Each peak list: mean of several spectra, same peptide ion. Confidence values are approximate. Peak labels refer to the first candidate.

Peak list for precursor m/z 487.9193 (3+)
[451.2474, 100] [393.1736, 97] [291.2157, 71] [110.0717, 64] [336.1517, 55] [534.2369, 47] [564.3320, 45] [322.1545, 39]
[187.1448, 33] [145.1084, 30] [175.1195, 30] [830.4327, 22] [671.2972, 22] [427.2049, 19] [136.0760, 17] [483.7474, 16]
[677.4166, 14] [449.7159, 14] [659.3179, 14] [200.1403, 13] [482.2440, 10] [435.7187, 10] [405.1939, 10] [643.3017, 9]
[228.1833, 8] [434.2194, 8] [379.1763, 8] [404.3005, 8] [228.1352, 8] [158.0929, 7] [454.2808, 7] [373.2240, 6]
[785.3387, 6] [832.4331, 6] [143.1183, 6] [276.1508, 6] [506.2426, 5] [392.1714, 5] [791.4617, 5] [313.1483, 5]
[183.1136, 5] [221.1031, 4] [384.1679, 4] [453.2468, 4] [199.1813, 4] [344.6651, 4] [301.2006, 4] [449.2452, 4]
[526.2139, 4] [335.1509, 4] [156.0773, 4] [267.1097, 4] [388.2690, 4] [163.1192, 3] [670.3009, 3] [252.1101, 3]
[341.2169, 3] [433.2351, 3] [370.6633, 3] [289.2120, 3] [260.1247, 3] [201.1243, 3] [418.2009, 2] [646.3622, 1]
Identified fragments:
291.2157  y1 +K[iTRAQ4plex]
451.2474  y2 +C[Carbamidomethyl]
564.3320  y3 +I
677.4166  y4 +L
791.4617  y5 +N
276.1508  b1 +[iTRAQ4plex]-M
405.1939  b2 +E
534.2369  b3 +E
671.2972  b4 +H
336.1517  b4++
785.3387  b5 +N
393.1736  b5++
449.7159  b6++ +L
433.2351  y2-H2O
434.2194  y2-NH3
384.1679  b5-H2O++
643.3017  a4
482.2440  prec-NH3+++
200.1403  internal NL-CO
228.1352  internal NL
252.1101  internal HN
267.1097  internal EH
341.2169  internal NLI
110.0717  imm(H)
145.1084  intact tag
ID: [iTRAQ4plex]-MEEHNLIC[Carbamidomethyl]K[iTRAQ4plex]
Conf.: confident, 99%
PTMs: an iTRAQ 4-plex tag on the N-terminus, carbamidomethylation on C8 and an iTRAQ 4-plex tag on K9
Chemical formula: C56[13C]6H104N16[15N]2O18S2
Calculated monoisotopic mass: 1460.7359 Da
Order taken from the database: none

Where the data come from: This one is from Plasmodium falciparum. The technique used to fragment the peptides was HCD.